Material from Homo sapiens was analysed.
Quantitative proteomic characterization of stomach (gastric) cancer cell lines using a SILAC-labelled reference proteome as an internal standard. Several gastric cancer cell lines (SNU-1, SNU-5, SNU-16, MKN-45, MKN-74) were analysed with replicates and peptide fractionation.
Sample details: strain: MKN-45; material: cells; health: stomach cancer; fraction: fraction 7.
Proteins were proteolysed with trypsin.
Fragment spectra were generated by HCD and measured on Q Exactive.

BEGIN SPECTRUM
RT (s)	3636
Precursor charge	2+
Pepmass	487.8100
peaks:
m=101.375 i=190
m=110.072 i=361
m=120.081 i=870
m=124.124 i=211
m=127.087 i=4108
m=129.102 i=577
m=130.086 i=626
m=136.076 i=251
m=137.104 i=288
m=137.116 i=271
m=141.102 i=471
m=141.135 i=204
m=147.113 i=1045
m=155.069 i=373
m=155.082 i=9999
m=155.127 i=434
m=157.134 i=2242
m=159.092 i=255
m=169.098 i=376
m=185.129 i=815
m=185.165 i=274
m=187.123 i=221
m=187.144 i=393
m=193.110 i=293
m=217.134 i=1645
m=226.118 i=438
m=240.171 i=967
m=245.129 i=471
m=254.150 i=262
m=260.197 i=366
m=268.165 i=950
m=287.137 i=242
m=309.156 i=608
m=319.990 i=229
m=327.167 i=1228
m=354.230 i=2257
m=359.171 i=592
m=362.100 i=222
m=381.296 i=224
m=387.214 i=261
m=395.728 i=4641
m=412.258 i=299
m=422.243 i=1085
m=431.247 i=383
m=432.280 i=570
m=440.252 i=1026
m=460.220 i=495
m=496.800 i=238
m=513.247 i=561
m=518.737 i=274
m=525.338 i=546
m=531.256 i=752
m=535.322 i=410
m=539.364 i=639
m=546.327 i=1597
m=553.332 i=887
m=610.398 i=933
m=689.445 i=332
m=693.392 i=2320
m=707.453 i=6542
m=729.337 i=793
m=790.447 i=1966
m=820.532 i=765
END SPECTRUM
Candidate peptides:
- GPLPAGTILK(+8): almost certain, 99%
Theoretical neutral mass: 973.6052 Da; Precursor error: +0.3 ppm; Intensity explained: 51%; Cleavages seen: 6 of 9; Stretches of unproven order: G1-P2, G6-T7
Fragment ions: {"y(1)": 155.127, "y(3)": 381.296, "y(5)": 539.364, "y(6)": 610.398, "y(7)": 707.453, "y(7)²⁺": 354.230, "y(8)": 820.532, "b(2)": 155.082, "b(3)": 268.165, "y(1)-H2O": 137.116, "y(7)-H2O": 689.445, "a(2)": 127.087, "a(3)": 240.171, "PA-CO internal": 141.102, "PA internal": 169.098, "PAG internal": 226.118, "PAGT internal": 327.167, "PAGTI internal": 440.252, "PAGTIL internal": 553.332}